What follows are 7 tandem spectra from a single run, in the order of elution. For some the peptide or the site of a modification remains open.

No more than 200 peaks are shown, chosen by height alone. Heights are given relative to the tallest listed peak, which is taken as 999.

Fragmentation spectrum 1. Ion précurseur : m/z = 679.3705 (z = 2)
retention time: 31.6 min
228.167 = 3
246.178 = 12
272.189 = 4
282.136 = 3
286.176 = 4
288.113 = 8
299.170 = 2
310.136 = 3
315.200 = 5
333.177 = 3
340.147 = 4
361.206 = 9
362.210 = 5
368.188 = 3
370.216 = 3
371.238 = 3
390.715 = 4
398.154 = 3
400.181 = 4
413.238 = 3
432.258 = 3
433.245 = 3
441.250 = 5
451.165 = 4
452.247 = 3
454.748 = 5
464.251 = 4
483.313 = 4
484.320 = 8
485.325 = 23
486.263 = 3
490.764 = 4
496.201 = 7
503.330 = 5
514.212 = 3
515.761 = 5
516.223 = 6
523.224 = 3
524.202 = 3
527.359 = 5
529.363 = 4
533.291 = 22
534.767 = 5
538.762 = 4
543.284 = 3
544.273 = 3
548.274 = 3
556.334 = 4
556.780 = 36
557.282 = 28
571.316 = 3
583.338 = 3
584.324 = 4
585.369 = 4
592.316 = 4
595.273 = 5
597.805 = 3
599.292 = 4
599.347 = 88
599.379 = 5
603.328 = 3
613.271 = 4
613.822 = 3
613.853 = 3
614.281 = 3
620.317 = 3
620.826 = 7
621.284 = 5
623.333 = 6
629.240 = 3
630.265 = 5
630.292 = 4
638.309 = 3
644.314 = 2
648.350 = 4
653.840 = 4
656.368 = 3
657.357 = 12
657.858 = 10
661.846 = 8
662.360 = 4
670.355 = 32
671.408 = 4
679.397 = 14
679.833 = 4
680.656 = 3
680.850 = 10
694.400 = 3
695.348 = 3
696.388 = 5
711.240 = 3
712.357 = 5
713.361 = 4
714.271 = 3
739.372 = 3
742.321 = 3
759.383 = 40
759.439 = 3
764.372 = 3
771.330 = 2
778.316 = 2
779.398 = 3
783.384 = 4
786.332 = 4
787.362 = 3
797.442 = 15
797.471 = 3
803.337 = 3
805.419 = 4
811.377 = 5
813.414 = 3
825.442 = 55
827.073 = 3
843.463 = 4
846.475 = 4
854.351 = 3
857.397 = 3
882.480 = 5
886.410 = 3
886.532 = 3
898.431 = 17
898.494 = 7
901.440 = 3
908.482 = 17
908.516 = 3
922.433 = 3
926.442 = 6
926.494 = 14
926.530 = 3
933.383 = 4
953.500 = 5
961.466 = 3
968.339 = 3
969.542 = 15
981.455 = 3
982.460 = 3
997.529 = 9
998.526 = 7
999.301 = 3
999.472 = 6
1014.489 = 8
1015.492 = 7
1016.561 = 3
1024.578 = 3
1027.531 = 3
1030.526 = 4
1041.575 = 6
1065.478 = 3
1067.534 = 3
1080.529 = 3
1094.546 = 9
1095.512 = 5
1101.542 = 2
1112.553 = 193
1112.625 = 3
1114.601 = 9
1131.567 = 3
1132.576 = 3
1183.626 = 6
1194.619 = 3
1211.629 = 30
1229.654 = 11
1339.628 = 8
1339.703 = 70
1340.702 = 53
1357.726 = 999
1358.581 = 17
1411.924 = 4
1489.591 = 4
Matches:
* LTLRDPETADVK: 0.90
Chemical formula: C58H100N16O21 | Calculated mass: 1356.7249 Da | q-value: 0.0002 | Observed mass: 1356.726 Da
Matched peaks: 1357.726 -> parent; 1112.553 -> b10; 599.347 -> b5; 825.442 -> b7; 759.383 -> y7; 556.780 -> b10 2+; 670.355 -> parent-H2O 2+; 1211.629 -> b11; 557.282 -> b10 2+ 13C; 533.291 -> y5; 908.482 -> b8-H2O; 797.442 -> a7; 926.494 -> b8; 246.178 -> y2; 1094.546 -> b10-H2O; 361.206 -> y3; 997.529 -> b9; 484.320 -> b4; 898.494 -> a8; 998.526 -> b9 13C; 1183.626 -> a11; 515.761 -> y9 2+; 454.748 -> b8-H2O 2+; 597.805 -> b11-NH3 2+; 514.212 -> int(PETAD); 371.238 -> int(TLR); 548.274 -> b10-NH3 2+; 613.822 -> y11-H2O 2+; 486.263 -> int(TLRD); 644.314 -> y6-H2O

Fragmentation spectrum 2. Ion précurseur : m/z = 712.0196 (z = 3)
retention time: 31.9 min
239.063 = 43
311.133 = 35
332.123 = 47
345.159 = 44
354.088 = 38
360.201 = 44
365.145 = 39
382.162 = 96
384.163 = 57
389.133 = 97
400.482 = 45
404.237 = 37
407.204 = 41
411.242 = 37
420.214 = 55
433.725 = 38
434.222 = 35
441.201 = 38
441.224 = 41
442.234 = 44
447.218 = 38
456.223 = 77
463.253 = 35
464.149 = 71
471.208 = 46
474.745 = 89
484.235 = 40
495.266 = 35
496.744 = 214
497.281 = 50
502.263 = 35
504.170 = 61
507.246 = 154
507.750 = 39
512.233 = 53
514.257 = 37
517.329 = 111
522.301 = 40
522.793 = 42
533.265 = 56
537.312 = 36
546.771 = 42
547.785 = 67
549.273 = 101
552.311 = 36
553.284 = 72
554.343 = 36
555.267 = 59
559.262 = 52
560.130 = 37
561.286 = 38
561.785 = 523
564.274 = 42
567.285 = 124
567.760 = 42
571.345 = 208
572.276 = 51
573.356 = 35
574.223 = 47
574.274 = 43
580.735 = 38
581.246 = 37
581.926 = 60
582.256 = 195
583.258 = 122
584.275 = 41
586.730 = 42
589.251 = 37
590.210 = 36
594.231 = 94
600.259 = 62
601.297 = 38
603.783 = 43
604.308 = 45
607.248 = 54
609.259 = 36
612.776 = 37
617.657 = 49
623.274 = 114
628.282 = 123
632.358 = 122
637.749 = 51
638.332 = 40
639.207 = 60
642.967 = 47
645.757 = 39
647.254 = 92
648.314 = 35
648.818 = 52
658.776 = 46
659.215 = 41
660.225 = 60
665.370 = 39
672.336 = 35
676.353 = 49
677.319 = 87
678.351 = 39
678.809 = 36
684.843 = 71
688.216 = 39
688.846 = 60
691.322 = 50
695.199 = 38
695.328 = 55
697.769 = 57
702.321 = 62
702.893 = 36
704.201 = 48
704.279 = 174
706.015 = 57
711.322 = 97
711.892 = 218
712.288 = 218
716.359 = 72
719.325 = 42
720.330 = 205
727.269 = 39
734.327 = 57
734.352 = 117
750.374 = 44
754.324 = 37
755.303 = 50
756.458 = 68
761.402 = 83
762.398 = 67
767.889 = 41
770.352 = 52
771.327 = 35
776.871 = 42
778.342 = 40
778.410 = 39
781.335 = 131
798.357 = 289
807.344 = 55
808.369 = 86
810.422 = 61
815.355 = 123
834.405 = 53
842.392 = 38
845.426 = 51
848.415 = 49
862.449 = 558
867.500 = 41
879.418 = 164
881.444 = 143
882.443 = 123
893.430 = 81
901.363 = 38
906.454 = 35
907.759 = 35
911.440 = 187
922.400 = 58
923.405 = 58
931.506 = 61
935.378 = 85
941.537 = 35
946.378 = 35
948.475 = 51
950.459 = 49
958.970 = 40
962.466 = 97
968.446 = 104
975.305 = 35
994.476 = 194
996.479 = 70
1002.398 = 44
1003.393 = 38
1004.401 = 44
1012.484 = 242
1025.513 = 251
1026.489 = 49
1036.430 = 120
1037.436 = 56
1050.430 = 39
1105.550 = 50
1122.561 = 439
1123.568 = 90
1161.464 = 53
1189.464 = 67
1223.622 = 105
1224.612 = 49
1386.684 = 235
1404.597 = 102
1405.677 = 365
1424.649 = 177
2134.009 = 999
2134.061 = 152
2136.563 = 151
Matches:
* AQM[Oxidation]VHQSLTPYTEDLKEK: 0.99
Chemical formula: C92H148N24O32S | Calculated mass: 2133.0412 Da | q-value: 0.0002 | Observed mass: 2133.037 Da
Matched peaks: 862.449 -> y7; 561.785 -> y9 2+; 1122.561 -> y9; 798.357 -> b7; 1025.513 -> y8; 1012.484 -> b9; 994.476 -> b17 2+; 911.440 -> b8; 781.335 -> b7-NH3; 628.282 -> b11-NH3 2+; 632.358 -> y5; 734.352 -> b7-CH4SO; 517.329 -> y4; 1223.622 -> y10; 1123.568 -> y9 13C; 761.402 -> y6; 893.430 -> b8-H2O; 456.223 -> b8 2+; 762.398 -> y6 13C; 555.267 -> b10 2+; 706.015 -> parent-H2O 3+; 845.426 -> y7-NH3; 1105.550 -> y9-NH3; 719.325 -> int(PYTEDL); 767.889 -> y13-NH3 2+; 958.970 -> y16-H2O 2+; 447.218 -> b8-H2O 2+; 678.809 -> b12-NH3 2+

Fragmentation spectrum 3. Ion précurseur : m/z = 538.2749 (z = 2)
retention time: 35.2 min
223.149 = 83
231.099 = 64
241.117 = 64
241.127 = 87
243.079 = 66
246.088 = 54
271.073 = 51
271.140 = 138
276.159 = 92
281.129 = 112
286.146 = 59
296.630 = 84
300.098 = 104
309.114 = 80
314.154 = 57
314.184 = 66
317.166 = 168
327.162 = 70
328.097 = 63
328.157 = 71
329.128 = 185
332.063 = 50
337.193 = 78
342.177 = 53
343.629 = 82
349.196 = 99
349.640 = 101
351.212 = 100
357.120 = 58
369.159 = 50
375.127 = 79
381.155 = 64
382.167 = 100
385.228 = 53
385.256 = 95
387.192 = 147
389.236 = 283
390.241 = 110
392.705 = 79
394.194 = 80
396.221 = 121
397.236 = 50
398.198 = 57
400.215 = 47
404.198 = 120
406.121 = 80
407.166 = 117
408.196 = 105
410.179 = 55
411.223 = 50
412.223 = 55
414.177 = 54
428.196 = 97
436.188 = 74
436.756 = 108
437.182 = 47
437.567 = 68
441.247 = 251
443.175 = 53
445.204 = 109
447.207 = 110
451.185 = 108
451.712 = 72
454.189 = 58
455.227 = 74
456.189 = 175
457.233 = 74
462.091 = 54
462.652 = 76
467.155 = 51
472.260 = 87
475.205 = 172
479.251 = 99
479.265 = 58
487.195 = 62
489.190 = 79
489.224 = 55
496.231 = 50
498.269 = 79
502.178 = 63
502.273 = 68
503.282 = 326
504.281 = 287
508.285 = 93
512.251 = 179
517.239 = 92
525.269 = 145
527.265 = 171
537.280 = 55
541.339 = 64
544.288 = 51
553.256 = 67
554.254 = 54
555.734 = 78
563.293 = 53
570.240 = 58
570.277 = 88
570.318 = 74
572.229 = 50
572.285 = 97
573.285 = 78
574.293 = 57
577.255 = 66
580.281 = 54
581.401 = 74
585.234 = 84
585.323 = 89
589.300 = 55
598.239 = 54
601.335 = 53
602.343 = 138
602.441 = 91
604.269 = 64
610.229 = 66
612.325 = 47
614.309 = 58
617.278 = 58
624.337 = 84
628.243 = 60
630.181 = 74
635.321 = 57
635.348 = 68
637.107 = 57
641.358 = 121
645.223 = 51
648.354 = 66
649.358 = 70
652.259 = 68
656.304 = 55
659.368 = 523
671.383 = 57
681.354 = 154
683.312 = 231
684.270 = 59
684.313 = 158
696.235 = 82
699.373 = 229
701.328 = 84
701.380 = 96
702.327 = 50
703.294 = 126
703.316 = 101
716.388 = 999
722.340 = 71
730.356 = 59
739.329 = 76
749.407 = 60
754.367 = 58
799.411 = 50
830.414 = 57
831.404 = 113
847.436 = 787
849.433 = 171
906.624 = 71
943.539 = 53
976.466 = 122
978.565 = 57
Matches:
* VEMGGVNLEK: 0.99
Chemical formula: C45H78N12O16S | Calculated mass: 1074.5379 Da | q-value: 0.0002 | Observed mass: 1074.535 Da
Matched peaks: 716.388 -> y7; 847.436 -> y8; 659.368 -> y6; 503.282 -> y4; 389.236 -> y3; 699.373 -> y7-NH3; 456.189 -> b5-H2O; 271.140 -> int(GVN); 602.343 -> y5; 976.466 -> y9; 641.358 -> y6-H2O; 390.241 -> y3 13C; 276.159 -> y2; 585.323 -> y5-NH3; 328.157 -> int(GGVN); 830.414 -> y8-NH3; 246.088 -> int(MGG)

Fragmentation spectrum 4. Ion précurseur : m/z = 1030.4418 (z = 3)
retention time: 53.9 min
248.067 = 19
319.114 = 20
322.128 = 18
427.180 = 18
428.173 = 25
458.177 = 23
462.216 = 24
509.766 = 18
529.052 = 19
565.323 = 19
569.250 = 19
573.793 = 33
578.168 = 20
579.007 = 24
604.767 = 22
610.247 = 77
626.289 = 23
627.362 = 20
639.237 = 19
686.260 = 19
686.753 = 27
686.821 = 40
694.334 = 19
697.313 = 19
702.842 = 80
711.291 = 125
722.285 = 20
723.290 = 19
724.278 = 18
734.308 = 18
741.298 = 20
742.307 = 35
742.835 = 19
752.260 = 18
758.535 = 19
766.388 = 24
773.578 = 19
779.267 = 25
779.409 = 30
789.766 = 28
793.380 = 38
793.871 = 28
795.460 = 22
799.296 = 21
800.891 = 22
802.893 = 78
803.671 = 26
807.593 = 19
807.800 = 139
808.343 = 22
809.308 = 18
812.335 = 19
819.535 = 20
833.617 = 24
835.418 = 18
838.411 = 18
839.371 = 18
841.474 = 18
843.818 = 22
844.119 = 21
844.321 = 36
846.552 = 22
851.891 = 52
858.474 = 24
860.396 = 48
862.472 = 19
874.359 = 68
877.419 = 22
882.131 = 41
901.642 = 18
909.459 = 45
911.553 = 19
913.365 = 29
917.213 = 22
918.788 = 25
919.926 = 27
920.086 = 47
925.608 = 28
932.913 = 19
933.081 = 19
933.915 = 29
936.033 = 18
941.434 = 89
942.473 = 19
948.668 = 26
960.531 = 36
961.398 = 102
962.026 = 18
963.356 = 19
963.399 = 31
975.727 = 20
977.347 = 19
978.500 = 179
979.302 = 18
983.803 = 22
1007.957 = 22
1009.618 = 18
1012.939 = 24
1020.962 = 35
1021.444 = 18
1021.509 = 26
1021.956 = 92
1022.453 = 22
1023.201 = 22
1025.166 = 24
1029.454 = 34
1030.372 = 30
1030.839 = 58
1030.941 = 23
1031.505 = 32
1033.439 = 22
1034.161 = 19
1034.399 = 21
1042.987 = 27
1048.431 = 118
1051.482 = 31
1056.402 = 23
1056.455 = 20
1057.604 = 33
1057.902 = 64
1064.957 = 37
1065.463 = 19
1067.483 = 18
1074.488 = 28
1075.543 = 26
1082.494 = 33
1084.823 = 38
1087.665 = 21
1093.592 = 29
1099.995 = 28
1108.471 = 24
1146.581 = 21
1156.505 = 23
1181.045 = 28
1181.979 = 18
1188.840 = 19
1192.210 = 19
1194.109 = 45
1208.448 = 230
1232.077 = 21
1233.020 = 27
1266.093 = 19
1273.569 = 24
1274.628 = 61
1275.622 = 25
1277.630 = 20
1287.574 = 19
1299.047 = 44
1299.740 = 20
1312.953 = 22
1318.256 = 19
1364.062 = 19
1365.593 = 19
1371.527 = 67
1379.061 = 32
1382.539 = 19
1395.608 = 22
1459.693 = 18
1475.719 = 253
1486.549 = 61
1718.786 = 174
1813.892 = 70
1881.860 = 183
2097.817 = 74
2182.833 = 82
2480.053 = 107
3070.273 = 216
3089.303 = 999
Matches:
* GETQLHIQAPAEEAQDYC[Carbamidomethyl]SSYTDC[Carbamidomethyl]STK: 0.99
Chemical formula: C127H193N35O51S2 | Calculated mass: 3088.3026 Da | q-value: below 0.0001 | Observed mass: 3088.304 Da
Matched peaks: 3089.303 -> parent; 1475.719 -> b14; 1208.448 -> y10; 1881.860 -> b17; 978.500 -> b9; 1718.786 -> b16; 807.800 -> y13 2+; 711.291 -> y6; 1048.431 -> y9; 2480.053 -> b22; 961.398 -> y8; 941.434 -> b17 2+; 2182.833 -> y19; 702.842 -> b13 2+; 610.247 -> y5; 874.359 -> y7; 1371.527 -> y11; 1486.549 -> y12; 793.380 -> b15-H2O 2+; 1064.957 -> b19 2+; 573.793 -> b11 2+; 779.409 -> b7; 793.871 -> b15-NH3 2+; 1075.543 -> b10; 1108.471 -> b20 2+; 1012.939 -> b18-NH3 2+; 1056.402 -> y18 2+; 799.296 -> y13-NH3 2+; 1146.581 -> b11; 1056.455 -> b19-NH3 2+; 932.913 -> b17-NH3 2+; 694.334 -> b13-NH3 2+; 963.356 -> y16-H2O 2+; 1065.463 -> b19 2+ 13C; 248.067 -> int(C[Carbamidomethyl]S); 686.260 -> y11 2+; 427.180 -> int(PAEE); 1021.444 -> b18 2+

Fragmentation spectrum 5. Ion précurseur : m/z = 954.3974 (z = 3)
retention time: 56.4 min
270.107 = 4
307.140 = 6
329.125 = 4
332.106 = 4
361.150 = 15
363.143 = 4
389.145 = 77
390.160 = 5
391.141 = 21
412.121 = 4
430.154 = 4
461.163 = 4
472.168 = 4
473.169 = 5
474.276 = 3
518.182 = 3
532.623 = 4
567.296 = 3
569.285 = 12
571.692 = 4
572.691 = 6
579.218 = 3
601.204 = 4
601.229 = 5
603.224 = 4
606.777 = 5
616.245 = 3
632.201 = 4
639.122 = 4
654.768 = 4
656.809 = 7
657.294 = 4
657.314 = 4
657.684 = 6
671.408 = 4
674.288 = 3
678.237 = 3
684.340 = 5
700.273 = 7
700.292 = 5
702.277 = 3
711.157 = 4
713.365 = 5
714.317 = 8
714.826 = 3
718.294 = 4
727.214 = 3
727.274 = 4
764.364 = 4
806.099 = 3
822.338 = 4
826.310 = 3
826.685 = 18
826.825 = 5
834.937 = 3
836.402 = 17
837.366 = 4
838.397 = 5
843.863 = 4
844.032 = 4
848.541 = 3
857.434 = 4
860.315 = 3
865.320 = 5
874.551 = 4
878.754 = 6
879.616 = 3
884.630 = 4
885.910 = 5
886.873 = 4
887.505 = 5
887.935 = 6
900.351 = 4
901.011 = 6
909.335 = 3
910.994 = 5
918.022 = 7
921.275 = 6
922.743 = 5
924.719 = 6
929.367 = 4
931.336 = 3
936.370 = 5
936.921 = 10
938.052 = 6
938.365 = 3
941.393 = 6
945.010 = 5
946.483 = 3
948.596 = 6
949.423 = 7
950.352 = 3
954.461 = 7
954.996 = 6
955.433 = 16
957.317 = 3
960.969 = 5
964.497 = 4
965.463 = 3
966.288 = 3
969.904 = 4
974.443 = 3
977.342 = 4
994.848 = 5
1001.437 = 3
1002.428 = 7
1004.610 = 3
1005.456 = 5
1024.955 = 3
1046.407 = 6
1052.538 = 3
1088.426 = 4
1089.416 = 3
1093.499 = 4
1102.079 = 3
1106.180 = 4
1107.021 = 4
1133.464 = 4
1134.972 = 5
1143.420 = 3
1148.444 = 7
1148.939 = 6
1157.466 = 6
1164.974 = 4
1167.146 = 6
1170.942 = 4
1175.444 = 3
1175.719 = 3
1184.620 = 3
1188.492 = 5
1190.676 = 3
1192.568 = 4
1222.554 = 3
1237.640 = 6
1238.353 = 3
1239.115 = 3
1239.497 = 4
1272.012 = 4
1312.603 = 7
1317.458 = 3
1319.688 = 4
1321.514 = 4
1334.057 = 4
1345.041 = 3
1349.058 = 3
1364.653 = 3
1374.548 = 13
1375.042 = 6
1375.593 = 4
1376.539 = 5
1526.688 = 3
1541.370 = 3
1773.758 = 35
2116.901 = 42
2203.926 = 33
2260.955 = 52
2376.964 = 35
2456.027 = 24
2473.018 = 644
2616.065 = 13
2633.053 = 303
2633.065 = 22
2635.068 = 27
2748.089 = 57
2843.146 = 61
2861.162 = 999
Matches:
* IDC[Carbamidomethyl]PDGSDEVSC[Carbamidomethyl]VDTC[Carbamidomethyl]SKPGDFLC[Carbamidomethyl]K: 0.90
Chemical formula: C115H181N31O46S4 | Calculated mass: 2860.1660 Da | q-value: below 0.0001 | Observed mass: 2860.170 Da
Matched peaks: 2861.162 -> parent; 2473.018 -> y22; 389.145 -> b3; 2748.089 -> y24; 2260.955 -> y20; 2116.901 -> y18; 1773.758 -> y15; 2203.926 -> y19; 2456.027 -> y22-NH3; 2633.065 -> y23; 836.402 -> y7; 361.150 -> a3; 1374.548 -> y24 2+; 936.921 -> y16 2+; 714.317 -> y12 2+; 1312.603 -> y11; 656.809 -> y11 2+; 307.140 -> y2; 1375.042 -> y24 2+ 13C; 1188.492 -> y21 2+; 601.229 -> b5; 472.168 -> int(PDGSD); 843.863 -> y14 2+; 1088.426 -> b10; 270.107 -> int(PDG); 657.314 -> y11 2+ 13C; 727.274 -> b7-H2O; 964.497 -> y8; 860.315 -> b8; 1001.437 -> y17 2+; 946.483 -> y8-H2O; 567.296 -> y4; 1526.688 -> y13; 1175.444 -> b11

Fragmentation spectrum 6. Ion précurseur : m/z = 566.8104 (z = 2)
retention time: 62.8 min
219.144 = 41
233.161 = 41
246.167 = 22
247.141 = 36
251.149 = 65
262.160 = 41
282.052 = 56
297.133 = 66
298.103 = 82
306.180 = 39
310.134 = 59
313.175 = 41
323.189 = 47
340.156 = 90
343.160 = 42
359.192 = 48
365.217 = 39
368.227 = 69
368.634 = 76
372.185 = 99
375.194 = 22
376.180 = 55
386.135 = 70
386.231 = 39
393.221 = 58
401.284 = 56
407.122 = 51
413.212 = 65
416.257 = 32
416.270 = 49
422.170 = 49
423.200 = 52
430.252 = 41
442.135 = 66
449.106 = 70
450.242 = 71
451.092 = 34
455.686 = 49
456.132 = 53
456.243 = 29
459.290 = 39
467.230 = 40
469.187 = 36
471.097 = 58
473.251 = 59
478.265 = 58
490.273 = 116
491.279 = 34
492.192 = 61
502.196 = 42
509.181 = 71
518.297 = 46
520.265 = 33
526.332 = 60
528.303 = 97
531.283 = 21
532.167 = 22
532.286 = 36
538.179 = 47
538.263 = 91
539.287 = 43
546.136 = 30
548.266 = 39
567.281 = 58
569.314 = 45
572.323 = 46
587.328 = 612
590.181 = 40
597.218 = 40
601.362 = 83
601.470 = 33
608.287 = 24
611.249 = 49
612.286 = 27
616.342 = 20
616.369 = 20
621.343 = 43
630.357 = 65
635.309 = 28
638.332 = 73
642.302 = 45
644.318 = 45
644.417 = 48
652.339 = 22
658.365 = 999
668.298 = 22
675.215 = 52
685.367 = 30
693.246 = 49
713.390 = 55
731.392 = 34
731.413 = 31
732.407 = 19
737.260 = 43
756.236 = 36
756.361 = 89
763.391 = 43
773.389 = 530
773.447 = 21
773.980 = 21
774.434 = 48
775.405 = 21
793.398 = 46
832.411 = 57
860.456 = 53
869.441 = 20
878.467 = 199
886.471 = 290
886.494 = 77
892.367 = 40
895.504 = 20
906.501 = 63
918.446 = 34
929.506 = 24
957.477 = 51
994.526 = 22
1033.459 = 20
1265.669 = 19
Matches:
* VFIDAPPAFR: 0.99
Chemical formula: C55H81N13O13 | Calculated mass: 1131.6077 Da | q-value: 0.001 | Observed mass: 1131.606 Da
Matched peaks: 658.365 -> y6; 587.328 -> y5; 773.389 -> y7; 886.471 -> y8; 490.273 -> y4; 756.361 -> y7-NH3; 413.212 -> int(PPAF); 473.251 -> y4-NH3; 393.221 -> y3; 219.144 -> a2; 247.141 -> b2; 491.279 -> y4 13C; 869.441 -> y8-NH3

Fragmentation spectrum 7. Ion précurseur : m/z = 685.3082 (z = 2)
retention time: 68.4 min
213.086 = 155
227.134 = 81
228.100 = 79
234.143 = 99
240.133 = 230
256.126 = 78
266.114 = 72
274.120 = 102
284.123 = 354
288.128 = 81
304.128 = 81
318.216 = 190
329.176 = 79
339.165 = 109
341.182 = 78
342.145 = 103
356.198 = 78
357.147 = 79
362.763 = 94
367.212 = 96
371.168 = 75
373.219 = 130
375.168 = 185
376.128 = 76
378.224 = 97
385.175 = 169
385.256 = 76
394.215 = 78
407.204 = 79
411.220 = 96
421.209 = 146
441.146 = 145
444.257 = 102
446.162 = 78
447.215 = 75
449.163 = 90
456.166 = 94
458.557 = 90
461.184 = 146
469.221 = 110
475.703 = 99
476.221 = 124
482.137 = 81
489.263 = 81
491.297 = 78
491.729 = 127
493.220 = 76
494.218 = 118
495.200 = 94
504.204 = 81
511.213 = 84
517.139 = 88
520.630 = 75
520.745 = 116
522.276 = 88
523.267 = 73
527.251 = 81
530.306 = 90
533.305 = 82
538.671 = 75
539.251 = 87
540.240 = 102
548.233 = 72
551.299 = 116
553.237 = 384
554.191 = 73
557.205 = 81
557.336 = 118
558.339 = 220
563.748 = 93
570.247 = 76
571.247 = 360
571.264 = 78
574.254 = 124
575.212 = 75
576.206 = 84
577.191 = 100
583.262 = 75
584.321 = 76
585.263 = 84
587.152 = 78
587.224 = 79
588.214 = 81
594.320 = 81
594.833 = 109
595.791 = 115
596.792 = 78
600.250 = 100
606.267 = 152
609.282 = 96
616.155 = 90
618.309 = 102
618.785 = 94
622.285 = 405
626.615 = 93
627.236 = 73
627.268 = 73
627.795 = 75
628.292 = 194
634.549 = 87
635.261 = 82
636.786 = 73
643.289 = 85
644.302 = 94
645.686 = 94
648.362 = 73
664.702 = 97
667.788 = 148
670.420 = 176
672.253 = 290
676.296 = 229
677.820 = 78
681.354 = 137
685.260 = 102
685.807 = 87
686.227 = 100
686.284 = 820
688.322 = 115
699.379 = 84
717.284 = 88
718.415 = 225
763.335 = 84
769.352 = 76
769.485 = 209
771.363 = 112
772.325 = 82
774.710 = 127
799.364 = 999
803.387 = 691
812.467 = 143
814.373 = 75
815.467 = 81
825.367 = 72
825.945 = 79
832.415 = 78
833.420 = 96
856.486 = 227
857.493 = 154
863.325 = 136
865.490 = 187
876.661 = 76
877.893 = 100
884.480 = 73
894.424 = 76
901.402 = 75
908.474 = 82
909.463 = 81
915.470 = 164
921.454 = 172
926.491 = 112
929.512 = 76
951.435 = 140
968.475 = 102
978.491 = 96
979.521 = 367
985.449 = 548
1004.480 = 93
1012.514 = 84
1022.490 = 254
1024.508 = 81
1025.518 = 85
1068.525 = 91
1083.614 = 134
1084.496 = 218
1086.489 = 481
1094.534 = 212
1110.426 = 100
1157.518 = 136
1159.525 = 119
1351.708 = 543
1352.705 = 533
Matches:
* DPATWLSMM[Oxidation]SSK: 0.50
* DPATWLSM[Oxidation]MSSK: 0.45
The site of the modification is ambiguous.
Observed mass: 1368.602 Da
Matched peaks (top candidate): 799.364 -> y7; 985.449 -> y8; 1086.489 -> y9; 622.285 -> y6-CH4SO; 553.237 -> b5-H2O; 571.247 -> b5; 284.123 -> b3; 1022.490 -> y9-CH4SO; 676.296 -> parent-H2O 2+; 385.175 -> b4; 213.086 -> b2; 1157.518 -> y10; 595.791 -> y11-CH4SO 2+; 771.363 -> b7; 234.143 -> y2; 618.785 -> y11-H2O 2+; 256.126 -> a3; 493.220 -> y8 2+; 627.795 -> y11 2+; 266.114 -> b3-H2O

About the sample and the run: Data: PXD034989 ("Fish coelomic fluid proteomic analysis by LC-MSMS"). Proteins were cut into peptides with trypsin. The instrument was timsTOF Pro.